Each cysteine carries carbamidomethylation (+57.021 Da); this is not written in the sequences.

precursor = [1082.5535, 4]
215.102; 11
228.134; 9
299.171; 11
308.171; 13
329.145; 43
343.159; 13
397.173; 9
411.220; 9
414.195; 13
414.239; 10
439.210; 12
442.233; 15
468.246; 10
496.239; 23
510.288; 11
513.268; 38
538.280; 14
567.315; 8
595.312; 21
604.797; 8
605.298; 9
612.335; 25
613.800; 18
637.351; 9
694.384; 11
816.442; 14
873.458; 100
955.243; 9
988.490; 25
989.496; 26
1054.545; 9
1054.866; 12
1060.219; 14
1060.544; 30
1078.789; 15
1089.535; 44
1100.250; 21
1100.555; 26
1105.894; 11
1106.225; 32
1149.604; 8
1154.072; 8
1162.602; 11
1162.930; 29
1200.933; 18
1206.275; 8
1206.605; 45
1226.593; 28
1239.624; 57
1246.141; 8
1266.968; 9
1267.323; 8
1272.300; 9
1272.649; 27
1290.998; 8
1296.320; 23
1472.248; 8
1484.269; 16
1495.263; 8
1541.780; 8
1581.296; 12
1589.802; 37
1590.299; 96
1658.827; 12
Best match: VDNLAVVMGLHPDYFTSFWRLHYLLLHTDGPLASSWR
Confidence: 0.90
Mods: none
Formula: C203H296N52O52S
Bonds covered: 15 of 36
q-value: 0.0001
Observed mass: 4326.185 Da
Residues the ladder does not order: V1-D2, G9-L10, P12-D13, Y14-L26, P31-R37
Peak assignments: b2 at 215.102, NL internal at 228.134, NLA internal at 299.171, GLH internal at 308.171, b3 at 329.145, DNL internal at 343.159, MGLH internal at 439.210, b4 at 442.233, b5-NH3 at 496.239, b5 at 513.268, b6-NH3 at 595.312, y11-H2O^2+ at 604.797, y11-NH3^2+ at 605.298, b6 at 612.335, y11^2+ at 613.800, b7-NH3 at 694.384, y7 at 816.442, y8 at 873.458, y9 at 988.490, y24^3+ at 989.496, y26^3+ at 1060.219, y10 at 1089.535, y27^3+ at 1105.894, y27^3+ 13C at 1106.225, b11 at 1149.604, y29^3+ at 1162.602, y29^3+ 13C at 1162.930, y30^3+ at 1206.275, y11 at 1226.593, y32^3+ at 1272.300, y26-NH3^2+ at 1581.296, y26^2+ at 1589.802, y26^2+ 13C at 1590.299

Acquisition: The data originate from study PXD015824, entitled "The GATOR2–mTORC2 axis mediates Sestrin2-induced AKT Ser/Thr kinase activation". Derived from Homo sapiens. Sample conditions: strain: HepG2; material: cell lysate; extract: anti-Flag pull-down; time: 24 h after adenovirus. The protein sample was treated with trypsin for digestion. Spectra from Orbitrap Fusion, fragmentation method HCD.